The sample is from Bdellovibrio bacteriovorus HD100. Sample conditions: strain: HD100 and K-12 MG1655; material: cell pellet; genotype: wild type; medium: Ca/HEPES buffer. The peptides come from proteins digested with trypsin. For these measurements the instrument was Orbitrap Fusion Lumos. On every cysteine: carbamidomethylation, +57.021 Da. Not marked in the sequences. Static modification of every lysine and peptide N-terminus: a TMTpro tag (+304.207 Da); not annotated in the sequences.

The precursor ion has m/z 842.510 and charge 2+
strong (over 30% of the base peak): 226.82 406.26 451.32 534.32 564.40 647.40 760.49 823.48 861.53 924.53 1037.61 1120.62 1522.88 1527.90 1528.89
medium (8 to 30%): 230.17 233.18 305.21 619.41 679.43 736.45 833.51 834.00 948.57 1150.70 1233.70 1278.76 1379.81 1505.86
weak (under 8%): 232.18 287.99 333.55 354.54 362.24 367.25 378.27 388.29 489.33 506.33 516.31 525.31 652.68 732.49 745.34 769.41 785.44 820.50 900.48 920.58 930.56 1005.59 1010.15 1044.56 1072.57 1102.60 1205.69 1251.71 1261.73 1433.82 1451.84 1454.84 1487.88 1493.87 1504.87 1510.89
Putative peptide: TQLLTSGDLK
Conf.: high, 99%
Could also be: n/a
Formula: C62[13C]14H132N14[15N]4O23
Theoretical neutral mass: 1683.0064 Da
Bonds covered: 9 of 9
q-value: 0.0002
Source protein: D-Ala-D-Ala carboxypeptidase 3 (S13) family (dacB, Q6MIC0)
Species: Bdellovibrio bacteriovorus
Peak annotations: whole tag (305.21) | a1 (378.27) | b1 (406.26) | y1 (451.32) | a2 (506.33) | b2-H2O (516.31) | b2 (534.32) | y2 (564.40) | a3 (619.41) | b3 (647.40) | y3 (679.43) | a4 (732.49) | y4 (736.45) | b4 (760.49) | y5 (823.48) | parent-H2O^2 (833.51) | parent-NH3^2 (834.00) | b5 (861.53) | a6 (920.58) | y6 (924.53) | b6-H2O (930.56) | b6 (948.57) | b7 (1005.59) | y7 (1037.61) | b8-H2O (1102.60) | b8 (1120.62) | y8 (1150.70) | b9 (1233.70) | y9-NH3 (1261.73) | y9 (1278.76)